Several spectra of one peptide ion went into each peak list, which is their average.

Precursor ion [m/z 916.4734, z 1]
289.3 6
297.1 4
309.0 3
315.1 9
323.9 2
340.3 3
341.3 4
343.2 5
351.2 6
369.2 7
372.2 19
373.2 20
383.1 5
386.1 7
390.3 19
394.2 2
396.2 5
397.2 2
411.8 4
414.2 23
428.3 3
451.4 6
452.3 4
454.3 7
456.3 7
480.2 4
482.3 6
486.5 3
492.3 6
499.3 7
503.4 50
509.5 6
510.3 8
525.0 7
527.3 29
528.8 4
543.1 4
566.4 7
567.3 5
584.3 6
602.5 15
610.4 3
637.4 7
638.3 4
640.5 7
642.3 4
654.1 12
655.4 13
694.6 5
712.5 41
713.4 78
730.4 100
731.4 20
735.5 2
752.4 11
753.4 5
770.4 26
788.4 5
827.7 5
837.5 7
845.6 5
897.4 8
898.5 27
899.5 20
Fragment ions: 315.1 is b3 | 372.2 is y3-H2O | 373.2 is y3-NH3 | 390.3 is y3 | 414.2 is b4 | 503.4 is y4 | 527.3 is b5 | 602.5 is y5 | 655.4 is b6 | 712.5 is y6-H2O | 713.4 is y6-NH3 | 730.4 is y6 | 731.4 is y6 isotope | 752.4 is b7-H2O | 753.4 is b7-H2O isotope | 770.4 is b7 | 898.5 is prec-H2O
Match: ADQVLQDK [near certain]
Formula: C38H65N11O15
Monoisotopic mass: 915.4662 Da
Matched intensity: 66%
Backbone bonds with an ion: 6 of 7
Taxon: Escherichia coli
Order not shown by the fragments: A1-D2

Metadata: The sample was obtained from Escherichia coli. Fragment ions were generated by CID. MS2 resolution: low (0.5 m/z tolerance).